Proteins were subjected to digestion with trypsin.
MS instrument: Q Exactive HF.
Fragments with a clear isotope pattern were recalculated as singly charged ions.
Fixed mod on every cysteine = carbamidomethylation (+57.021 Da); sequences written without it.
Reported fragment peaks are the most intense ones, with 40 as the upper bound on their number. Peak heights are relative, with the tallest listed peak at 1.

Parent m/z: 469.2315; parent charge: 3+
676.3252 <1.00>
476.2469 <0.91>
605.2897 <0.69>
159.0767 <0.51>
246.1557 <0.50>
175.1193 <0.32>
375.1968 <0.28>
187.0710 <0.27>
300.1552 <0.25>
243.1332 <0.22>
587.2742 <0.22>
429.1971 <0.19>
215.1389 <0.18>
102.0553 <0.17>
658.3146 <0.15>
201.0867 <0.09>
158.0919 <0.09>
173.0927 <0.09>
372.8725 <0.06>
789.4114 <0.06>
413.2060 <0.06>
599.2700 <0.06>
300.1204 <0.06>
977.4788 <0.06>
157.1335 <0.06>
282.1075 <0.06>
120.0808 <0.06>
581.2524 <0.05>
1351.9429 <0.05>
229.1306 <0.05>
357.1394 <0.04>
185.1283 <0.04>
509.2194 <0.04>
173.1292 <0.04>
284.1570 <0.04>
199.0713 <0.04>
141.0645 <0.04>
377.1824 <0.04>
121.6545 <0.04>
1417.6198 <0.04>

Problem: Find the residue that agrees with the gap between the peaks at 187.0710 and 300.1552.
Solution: Taking the difference yields 113.0842, in agreement with leucine or isoleucine (L/I), residue mass 113.0841.

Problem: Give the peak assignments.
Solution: 102.0553 is immonium E | 157.1335 is int. AL-CO | 158.0919 is y1-NH3 | 159.0767 is a2 | 173.0927 is int. AE-CO | 175.1193 is y1 | 185.1283 is int. AL | 187.0710 is b2 | 201.0867 is int. AE | 215.1389 is int. TL | 229.1306 is y2-NH3 | 243.1332 is int. LE | 246.1557 is y2 | 300.1552 is b3 | 375.1968 is y3 | 429.1971 is b4 | 476.2469 is y4 | 587.2742 is y5-H2O | 599.2700 is b6-H2O | 605.2897 is y5 | 658.3146 is y6-H2O | 676.3252 is y6 | 789.4114 is y7 | 977.4788 is y9

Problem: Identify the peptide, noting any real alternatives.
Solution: DALESTLAETEAR (99%)

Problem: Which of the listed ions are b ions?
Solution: b2, b3 and b4.

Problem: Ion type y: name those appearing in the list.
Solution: y1, y2, y3, y4, y5, y6, y7 and y9.

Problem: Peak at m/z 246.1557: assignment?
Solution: The peak at m/z 246.1557 comes from y2, that is, the last 2 residues (AR), charge 1+.